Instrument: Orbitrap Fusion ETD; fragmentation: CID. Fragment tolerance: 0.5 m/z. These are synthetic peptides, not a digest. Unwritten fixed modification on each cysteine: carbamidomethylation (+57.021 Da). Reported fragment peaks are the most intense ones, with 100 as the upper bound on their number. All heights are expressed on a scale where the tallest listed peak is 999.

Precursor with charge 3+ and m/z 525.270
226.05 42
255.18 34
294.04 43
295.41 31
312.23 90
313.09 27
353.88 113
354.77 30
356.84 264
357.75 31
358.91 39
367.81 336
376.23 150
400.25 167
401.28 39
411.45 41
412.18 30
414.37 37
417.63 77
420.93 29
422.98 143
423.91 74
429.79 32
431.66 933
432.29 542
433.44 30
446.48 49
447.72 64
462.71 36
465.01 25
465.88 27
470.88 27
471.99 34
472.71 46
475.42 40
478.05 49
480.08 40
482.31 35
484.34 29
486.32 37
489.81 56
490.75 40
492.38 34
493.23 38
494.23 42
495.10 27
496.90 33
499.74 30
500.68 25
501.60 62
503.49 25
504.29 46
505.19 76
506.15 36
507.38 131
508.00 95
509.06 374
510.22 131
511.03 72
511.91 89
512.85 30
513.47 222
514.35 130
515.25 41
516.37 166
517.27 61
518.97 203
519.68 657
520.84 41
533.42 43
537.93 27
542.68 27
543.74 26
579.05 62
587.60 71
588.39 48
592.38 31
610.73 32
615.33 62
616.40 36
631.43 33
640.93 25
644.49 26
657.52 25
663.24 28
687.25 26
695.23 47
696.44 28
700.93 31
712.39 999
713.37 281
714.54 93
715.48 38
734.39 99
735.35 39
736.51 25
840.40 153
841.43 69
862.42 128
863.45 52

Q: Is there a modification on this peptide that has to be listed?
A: Negative.

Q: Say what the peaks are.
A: {"400.25": "y3+", "615.33": "y5+", "712.39": "y6+", "356.84": "y6++", "840.40": "y7+", "734.39": "b6+", "367.81": "b6++", "862.42": "b7+", "431.66": "b7++", "401.28": "y3+ M+1", "713.37": "y6+ M+1", "735.35": "b6+ M+1", "841.43": "y7+ M+1", "863.45": "b7+ M+1"}

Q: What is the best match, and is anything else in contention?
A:
* HRSQPQQPSQPQR (confident, 99%)

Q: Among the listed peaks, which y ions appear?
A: y3, y5, y6 and y7.